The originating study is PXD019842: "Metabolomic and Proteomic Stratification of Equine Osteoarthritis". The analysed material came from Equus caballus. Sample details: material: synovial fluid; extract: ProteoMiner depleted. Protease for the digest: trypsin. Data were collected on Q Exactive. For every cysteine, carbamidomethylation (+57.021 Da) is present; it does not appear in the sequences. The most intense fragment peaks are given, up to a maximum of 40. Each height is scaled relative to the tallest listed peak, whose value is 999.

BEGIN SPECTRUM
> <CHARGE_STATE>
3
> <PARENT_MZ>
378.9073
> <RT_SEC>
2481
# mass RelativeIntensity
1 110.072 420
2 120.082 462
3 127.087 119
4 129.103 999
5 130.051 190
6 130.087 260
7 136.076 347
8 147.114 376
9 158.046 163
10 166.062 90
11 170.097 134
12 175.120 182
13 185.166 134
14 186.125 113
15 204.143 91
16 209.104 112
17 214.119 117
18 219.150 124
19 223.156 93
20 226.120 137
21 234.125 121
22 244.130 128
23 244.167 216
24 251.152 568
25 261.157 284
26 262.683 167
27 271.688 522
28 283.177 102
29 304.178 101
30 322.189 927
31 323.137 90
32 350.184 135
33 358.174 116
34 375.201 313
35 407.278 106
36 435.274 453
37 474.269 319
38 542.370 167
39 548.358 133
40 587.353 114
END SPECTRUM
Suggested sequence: LHALILVNNK (prob. 0.99)
Molecular formula: C52H91N15O13 | Calculated mass: 1133.6921 Da | Intensity explained: 62% | Cleavages seen: 8 of 9 | Taxon: Equus caballus | Observed mass: 1133.700 Da | Stretches of unproven order: L1-H2
Fragment matches:
imm(H) 110.072
y1-H2O 129.103
y1-NH3 130.087
y1 147.114
internal VN-CO 186.125
internal HA 209.104
internal VN 214.119
a2 223.156
y2-NH3 244.130
b2 251.152
y2 261.157
b3-H2O 304.178
b3 322.189
y3-NH3 358.174
y3 375.201
a4 407.278
b4 435.274
y4 474.269
b5 548.358
y5 587.353